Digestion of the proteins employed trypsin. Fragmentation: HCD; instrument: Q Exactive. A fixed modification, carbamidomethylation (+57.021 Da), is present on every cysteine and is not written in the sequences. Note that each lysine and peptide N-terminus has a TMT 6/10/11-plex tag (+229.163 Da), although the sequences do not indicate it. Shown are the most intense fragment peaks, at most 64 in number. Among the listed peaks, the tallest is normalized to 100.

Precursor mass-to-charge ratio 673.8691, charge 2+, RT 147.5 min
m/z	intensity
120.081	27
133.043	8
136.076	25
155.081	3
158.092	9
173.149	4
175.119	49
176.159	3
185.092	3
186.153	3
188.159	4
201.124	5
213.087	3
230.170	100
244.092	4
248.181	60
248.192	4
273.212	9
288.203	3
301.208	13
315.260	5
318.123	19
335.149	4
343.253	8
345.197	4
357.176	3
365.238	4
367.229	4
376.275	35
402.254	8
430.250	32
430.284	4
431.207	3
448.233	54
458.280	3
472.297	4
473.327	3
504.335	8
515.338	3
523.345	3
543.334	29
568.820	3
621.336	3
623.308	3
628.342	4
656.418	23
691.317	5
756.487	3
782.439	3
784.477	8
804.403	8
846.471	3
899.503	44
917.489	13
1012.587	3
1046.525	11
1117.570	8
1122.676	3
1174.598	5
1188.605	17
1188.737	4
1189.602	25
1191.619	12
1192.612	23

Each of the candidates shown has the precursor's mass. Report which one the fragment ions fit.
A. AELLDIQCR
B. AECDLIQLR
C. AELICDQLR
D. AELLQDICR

D
Matched b and y ion counts: 11 for A, 6 for B, 10 for C and 14 for D.

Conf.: 0.99
Assignments: 230.170 [cleaved tag], 448.233 [y3], 175.119 [y1], 899.503 [b6], 430.250 [b2], 543.334 [b3], 656.418 [b4], 318.123 [y2-17], 301.208 [b1], 917.489 [y7], 1046.525 [y8], 273.212 [a1], 158.092 [y1-17], 784.477 [b5], 133.043 [Imm-C(cam)], 402.254 [a2], 804.403 [y6], 691.317 [y5], 335.149 [y2], 244.092 [internal-QD], 515.338 [a3], 1012.587 [b7], 431.207 [y3-17], 357.176 [internal-LQD]